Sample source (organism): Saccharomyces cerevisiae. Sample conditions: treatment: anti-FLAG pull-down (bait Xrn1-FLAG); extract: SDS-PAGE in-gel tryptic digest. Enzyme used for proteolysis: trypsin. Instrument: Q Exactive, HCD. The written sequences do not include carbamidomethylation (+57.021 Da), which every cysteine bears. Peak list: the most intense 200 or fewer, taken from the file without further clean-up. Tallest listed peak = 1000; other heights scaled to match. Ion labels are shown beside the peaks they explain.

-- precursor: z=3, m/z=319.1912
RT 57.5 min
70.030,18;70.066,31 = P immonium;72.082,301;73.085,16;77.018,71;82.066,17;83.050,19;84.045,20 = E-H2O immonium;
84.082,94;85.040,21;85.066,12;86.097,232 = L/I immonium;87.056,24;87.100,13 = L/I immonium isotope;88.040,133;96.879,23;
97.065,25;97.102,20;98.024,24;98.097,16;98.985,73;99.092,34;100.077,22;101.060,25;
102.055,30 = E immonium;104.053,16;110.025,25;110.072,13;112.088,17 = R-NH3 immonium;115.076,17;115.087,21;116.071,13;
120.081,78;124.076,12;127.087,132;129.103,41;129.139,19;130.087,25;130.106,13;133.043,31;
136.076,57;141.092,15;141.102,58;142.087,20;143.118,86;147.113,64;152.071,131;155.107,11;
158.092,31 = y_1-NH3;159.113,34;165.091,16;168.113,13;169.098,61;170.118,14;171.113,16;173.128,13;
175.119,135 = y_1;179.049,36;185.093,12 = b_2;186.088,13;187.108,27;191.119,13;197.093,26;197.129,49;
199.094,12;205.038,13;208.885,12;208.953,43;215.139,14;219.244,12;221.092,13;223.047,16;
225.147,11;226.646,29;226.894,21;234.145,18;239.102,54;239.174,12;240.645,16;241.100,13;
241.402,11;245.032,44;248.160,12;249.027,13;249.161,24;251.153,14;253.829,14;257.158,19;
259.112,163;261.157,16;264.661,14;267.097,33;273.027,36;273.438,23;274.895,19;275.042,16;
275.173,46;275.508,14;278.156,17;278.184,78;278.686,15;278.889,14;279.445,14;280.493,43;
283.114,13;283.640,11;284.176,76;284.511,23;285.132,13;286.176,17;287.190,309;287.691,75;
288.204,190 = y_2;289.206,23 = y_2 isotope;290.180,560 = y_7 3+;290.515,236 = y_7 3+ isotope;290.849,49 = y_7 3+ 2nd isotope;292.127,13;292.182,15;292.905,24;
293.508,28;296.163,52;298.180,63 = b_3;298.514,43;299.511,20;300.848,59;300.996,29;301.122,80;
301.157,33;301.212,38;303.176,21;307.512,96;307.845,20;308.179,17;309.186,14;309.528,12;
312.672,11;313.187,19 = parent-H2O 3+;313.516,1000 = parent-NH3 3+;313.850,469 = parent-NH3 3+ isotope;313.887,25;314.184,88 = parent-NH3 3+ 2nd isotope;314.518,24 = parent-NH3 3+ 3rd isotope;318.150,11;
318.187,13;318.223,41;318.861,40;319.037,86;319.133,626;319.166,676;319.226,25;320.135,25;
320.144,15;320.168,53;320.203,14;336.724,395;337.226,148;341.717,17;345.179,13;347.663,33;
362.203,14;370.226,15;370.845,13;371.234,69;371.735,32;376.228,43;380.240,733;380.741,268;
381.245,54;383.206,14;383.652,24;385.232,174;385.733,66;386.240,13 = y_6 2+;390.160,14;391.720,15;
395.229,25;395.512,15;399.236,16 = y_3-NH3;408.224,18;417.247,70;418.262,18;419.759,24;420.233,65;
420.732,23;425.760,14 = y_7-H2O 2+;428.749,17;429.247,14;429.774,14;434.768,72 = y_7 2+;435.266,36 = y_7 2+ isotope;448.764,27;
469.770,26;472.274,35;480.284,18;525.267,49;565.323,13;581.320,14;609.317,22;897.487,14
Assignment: SPLLEQLR (confidence 45%); else anything else (confidence 55%)
Precursor neutral mass: 954.552 Da